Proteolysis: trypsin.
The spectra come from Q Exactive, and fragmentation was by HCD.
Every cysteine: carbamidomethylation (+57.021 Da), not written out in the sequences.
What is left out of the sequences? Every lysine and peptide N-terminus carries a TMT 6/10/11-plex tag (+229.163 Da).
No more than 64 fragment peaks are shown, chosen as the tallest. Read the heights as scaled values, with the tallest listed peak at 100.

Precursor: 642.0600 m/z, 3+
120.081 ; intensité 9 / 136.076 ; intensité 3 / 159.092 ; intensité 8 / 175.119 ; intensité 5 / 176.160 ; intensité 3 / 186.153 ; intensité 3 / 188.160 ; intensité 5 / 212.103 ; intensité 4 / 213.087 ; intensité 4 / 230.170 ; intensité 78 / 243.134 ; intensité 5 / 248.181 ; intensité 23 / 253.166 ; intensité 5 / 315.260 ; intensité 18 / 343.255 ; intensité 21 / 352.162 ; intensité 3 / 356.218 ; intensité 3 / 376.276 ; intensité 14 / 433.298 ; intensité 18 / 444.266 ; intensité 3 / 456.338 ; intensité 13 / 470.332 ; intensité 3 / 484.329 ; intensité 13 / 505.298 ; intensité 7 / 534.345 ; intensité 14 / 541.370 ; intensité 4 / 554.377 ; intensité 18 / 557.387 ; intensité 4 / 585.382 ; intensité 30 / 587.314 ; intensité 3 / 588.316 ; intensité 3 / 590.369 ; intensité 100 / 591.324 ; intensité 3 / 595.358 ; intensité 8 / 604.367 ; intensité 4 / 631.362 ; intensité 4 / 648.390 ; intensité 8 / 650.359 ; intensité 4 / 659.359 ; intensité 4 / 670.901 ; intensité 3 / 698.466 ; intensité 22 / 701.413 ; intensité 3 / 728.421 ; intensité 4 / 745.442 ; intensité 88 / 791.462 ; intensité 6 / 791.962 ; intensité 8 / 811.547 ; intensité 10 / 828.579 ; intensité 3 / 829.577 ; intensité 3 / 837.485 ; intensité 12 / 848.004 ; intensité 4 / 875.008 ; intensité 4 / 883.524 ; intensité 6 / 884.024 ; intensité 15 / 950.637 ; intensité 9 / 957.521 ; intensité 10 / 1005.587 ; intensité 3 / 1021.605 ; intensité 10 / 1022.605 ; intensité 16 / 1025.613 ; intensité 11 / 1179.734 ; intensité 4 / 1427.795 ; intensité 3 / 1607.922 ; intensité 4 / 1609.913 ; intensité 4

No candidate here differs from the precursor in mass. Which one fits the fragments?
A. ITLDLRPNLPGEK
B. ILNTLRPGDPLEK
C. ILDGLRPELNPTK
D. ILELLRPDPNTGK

D
The b and y ion matches total 5 for A, 5 for B, 4 for C and 15 for D.

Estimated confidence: 0.99
Annotation: 212.103 -> int(PN), 213.087 -> int(PD), 230.170 -> intact tag, 243.134 -> int(LE), 315.260 -> a1, 343.255 -> b1, 356.218 -> int(LEL), 376.276 -> y1, 433.298 -> y2, 456.338 -> b2, 484.329 -> b6++, 534.345 -> y3, 557.387 -> a3, 585.382 -> b3, 590.369 -> b8++, 631.362 -> y4-NH3, 648.390 -> y4, 698.466 -> b4, 728.421 -> y5-NH3, 745.442 -> y5, 791.462 -> y12++, 791.962 -> y12++ isotope, 811.547 -> b5, 957.521 -> y7, 1179.734 -> b8